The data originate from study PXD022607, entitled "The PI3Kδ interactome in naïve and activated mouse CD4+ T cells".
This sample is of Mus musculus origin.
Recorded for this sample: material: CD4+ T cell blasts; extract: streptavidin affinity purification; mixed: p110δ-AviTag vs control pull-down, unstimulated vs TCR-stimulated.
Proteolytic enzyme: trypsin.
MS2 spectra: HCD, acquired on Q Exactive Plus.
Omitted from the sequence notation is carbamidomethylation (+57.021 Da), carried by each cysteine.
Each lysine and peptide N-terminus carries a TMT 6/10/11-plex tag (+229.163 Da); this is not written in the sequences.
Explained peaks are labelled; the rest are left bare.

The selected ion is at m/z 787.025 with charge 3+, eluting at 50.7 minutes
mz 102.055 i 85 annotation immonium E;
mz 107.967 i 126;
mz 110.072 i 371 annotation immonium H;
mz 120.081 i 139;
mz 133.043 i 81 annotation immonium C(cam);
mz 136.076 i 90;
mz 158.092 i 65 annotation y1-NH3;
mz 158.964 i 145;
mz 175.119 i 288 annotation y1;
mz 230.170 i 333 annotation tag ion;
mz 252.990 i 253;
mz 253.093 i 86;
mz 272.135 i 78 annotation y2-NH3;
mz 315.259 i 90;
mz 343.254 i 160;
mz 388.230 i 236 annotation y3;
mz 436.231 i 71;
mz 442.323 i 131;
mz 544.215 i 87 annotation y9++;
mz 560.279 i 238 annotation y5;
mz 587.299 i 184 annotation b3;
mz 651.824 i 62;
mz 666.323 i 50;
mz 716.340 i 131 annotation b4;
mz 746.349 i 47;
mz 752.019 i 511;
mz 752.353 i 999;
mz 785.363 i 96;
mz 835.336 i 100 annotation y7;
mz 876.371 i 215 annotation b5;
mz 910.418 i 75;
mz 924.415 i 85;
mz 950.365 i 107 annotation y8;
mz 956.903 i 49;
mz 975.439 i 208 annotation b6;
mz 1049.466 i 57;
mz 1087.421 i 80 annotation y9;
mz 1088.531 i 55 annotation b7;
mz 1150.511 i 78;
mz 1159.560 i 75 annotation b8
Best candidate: NQDECVIALHDCN(deam)GDVNR (confidence 99%)
Elemental formula: C91[13C]4H152N29[15N]O36S2
Share of listed intensity explained: 47%
Backbone bonds with an ion: 12 of 17
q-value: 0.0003
Protein: Ubiquitin-associated protein 2-like (Ubap2l, Q80X50)
Position in protein: 64-81
Species: Mus musculus
Precursor neutral mass: 2358.053 Da